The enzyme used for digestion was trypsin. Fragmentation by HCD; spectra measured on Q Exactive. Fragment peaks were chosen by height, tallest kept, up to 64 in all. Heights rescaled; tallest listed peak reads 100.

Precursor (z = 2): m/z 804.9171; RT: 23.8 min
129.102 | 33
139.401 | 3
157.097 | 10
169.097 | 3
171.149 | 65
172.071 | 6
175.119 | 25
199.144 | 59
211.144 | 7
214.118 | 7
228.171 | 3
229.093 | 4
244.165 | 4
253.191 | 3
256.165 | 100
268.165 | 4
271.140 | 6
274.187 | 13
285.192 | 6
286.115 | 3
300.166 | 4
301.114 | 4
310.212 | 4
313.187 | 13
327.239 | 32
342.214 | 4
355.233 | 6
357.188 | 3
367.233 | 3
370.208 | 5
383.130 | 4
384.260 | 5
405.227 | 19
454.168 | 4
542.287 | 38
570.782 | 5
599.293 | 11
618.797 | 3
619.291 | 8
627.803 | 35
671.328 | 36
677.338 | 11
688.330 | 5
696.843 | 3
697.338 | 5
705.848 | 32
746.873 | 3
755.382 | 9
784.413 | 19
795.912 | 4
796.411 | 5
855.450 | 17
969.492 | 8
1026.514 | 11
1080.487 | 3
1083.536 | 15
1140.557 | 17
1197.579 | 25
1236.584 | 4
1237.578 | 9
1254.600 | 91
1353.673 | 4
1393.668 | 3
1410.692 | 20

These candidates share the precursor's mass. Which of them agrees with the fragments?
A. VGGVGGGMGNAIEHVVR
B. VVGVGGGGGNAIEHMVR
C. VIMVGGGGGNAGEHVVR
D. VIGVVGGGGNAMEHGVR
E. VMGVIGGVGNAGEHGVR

Option B: VVGVGGGGGNAIEHMVR.

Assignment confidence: almost certain
What each peak is:
129.10,VG-CO internal
157.10,VG internal
171.15,a2+
172.07,GN internal
175.12,y1+
199.14,b2+
214.12,GVG internal
228.17,a3+
229.09,GGN internal
256.17,b3+
271.14,GVGG internal
274.19,y2+
286.12,GGGN internal
313.19,VGVG internal
327.24,a4+
355.23,b4+
405.23,y3+
542.29,y4+
570.78,y11++
599.29,y12++
618.80,y13-H2O++
619.29,y13-NH3++
627.80,y13++
671.33,y5+
677.34,y14++
696.84,y15-H2O++
697.34,y15-NH3++
705.85,y15++
746.87,y16-NH3++
755.38,y16++
784.41,y6+
795.91,precursor-H2O++
796.41,precursor-NH3++
855.45,y7+
969.49,y8+
1026.51,y9+
1083.54,y10+
1140.56,y11+
1197.58,y12+
1236.58,y13-H2O+
1237.58,y13-NH3+
1254.60,y13+
1353.67,y14+
1393.67,y15-NH3+
1410.69,y15+